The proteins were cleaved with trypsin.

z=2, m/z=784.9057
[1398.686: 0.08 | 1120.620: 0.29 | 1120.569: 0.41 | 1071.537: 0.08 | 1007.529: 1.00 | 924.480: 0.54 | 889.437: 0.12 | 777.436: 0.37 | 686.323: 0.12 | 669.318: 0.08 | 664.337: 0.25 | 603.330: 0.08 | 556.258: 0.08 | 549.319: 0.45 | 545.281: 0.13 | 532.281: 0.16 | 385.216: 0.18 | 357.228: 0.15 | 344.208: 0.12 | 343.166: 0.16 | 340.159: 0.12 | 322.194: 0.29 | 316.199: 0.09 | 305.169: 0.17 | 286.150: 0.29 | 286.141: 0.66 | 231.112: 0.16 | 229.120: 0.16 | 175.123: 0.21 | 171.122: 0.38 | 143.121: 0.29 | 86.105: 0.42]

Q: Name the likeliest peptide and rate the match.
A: GLDVLM[Oxidation]FIDNIFR
Reliability: 99%

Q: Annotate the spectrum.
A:
143.121,a2+
175.123,y1+
286.141,b3+
305.169,y2-NH3+
322.194,y2+
343.166,internal IDN
385.216,b4+
532.281,y4-NH3+
549.319,y4+
664.337,y5+
777.436,y6+
924.480,y7+
1071.537,y8+
1120.620,y9-CH4SO+
1398.686,y11+